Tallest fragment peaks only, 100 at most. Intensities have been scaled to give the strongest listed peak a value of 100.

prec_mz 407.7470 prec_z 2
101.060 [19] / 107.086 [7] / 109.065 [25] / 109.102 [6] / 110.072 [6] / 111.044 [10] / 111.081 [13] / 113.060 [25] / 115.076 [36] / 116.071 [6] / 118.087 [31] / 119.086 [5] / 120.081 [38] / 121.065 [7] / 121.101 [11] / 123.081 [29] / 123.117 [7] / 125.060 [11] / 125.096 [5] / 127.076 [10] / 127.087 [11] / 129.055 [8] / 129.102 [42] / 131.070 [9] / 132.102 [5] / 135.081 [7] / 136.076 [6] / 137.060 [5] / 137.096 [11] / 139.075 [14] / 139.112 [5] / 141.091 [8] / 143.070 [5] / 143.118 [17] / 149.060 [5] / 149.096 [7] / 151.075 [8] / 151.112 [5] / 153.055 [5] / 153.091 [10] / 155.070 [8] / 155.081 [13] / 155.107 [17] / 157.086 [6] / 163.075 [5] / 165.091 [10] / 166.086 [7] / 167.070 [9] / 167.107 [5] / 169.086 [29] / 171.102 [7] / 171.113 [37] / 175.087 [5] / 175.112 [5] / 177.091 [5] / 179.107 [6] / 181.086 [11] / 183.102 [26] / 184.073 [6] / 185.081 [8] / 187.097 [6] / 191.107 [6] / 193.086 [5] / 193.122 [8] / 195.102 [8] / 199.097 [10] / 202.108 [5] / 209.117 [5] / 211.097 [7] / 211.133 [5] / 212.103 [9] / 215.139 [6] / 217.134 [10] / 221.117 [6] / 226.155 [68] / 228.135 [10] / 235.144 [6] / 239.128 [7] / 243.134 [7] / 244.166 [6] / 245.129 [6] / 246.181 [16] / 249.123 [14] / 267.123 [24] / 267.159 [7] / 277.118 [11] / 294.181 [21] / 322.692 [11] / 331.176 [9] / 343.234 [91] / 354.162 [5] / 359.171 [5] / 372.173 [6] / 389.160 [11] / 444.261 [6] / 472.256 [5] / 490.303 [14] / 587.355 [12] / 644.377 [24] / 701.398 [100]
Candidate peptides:
1) LGGPFPKV | firm
Modifications: none; Elemental formula: C40H63N9O9; Precursor mass error: +5.6 ppm; Cleavages seen: 7 of 7; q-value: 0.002; Source protein: Neurosecretory protein VGF (Vgf, Q0VGU4); Position in protein: 275-282; Stretches of unproven order: none
Fragment matches: y1 (118.087); imm F (120.081); a2 (143.118); b2 (171.113); internal GGP (212.103); b3 (228.135); y2 (246.181); y5++ (294.181); y6++ (322.692); y3 (343.234); internal GGPF (359.171); a5 (444.261); b5 (472.256); y4 (490.303); y5 (587.355); y6 (644.377); y7 (701.398)

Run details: The sample derives from Mus musculus. Peptidome map of seven metabolically active mouse tissues (liver, muscle, ileum, brain, pancreas, epididymal and subcutaneous fat) from four diabetes-research mouse groups: leptin receptor-deficient db/db versus db/+ on C57BL/KS, and C57BL/6J on low-fat versus high-fat diet, with 12 animals per group. The data were used to train a machine learning model that ranks candidate bioactive peptides, some of which were then tested for function. Heat-stabilized tissue extracted with 0.5% acetic acid or 6 M urea, 10 kDa MWCO filtration, C8 StageTips, no reduction/alkylation; nano-LC C18 160 min gradient on Q Exactive/QE HF, top6 HCD DDA. Experimental condition: material: brain; strain: C57BL/KS; genotype: Lepr db/+; health: lean control; time: age 15 weeks. These are peptides measured without any protease digest. The technique used to fragment the peptides was HCD.